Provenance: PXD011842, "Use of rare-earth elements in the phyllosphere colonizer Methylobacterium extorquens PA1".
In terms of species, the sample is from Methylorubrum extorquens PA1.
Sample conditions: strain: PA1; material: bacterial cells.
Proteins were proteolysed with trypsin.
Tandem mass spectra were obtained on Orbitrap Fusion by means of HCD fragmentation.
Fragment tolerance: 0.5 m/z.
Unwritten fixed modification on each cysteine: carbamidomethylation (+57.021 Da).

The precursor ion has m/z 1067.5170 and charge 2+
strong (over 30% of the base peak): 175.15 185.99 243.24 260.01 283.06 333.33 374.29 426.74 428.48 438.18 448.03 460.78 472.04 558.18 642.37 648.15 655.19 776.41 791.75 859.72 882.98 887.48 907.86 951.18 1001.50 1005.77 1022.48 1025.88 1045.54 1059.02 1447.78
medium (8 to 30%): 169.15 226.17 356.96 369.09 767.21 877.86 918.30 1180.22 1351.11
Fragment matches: 175.15: y1 +R, 333.33: y3 +GT, 448.03: y4 +D, 648.15: y6 +TV, 1447.78: y13, 260.01: b2 +CV, 374.29: b3 +N, 558.18: b5 +AL, 356.96: b3-NH3, 767.21: b7-NH3
Candidate: CVNALEPFQEGQITVDGTR (0.99)
Modified residues: only the fixed ones
Calculated monoisotopic mass: 2133.0161 Da
Precursor error: +1.6 ppm
Cleavages seen: 8 of 18
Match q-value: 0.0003
Neutral mass: 2133.019 Da